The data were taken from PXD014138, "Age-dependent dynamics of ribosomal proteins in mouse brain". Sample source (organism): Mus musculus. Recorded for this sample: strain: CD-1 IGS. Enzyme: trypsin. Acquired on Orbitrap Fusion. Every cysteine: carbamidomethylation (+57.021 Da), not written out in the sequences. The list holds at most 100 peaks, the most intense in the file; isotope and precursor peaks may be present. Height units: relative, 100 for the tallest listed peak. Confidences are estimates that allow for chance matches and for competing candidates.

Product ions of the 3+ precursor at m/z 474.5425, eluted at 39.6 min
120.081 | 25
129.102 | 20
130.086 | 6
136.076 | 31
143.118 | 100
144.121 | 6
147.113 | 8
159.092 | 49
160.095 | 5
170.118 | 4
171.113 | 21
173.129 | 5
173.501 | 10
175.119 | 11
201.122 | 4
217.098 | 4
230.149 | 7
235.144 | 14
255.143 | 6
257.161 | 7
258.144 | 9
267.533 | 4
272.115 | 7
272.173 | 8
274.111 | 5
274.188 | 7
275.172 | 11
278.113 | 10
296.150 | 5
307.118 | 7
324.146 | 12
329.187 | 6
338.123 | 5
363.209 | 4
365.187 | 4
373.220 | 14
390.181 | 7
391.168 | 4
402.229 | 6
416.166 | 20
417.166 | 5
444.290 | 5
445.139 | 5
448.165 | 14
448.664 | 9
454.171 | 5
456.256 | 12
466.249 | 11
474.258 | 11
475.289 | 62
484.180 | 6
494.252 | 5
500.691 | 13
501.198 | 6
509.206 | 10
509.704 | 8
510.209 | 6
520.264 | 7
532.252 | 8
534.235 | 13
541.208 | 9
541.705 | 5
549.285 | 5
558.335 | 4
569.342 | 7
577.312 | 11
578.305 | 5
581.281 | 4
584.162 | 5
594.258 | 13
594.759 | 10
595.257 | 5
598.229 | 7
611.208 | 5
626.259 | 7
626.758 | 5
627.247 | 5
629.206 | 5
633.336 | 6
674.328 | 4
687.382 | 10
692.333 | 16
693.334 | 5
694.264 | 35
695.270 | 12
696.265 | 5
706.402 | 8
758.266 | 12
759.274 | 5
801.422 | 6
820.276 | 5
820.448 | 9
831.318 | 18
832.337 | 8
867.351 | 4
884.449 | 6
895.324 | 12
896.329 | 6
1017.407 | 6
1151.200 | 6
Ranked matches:
#1 AVGIWHCGSCM[Oxidation]K [99%]
Molecular formula: C59H92N18O17S3
Theoretical neutral mass: 1420.6050 Da
Mass error: +0.5 ppm
Bonds covered: 7 of 11
Organism: Mus musculus
Stretches of unproven order: A1-V2, G3-W5, C10-M11
Labelled peaks: y1 at 147.113; y3 at 454.171; y4 at 541.208; y5 at 598.229; y6 at 758.266; y7 at 895.324; y7^2+ at 448.165; y10^2+ at 626.259; b2 at 171.113; y1-18 at 129.102; y1-17 at 130.086; y2-64 at 230.149; y3-64 at 390.181; y5-64 at 534.235; y6-64 at 694.264; y7-64^2+ at 416.166; y8-64 at 1017.407; y10-64^2+ at 594.258; a2 at 143.118; internal WHC at 484.180; internal GIWH at 494.252; imm(W) at 159.092; a2 M+1 at 144.121; imm(W) M+1 at 160.095; y7^2+ M+1 at 448.664; y10-64^2+ M+1 at 594.759; y10-64^2+ M+2 at 595.257; y10^2+ M+1 at 626.758; y6-64 M+1 at 695.270; y6 M+1 at 759.274; y7 M+1 at 896.329
Probable second peptide in the scan: FNENAVVR [z=2] - y1 at 175.119; y2 at 274.188; y4 at 444.290; y5 at 558.335; y6 at 687.382; y7 at 801.422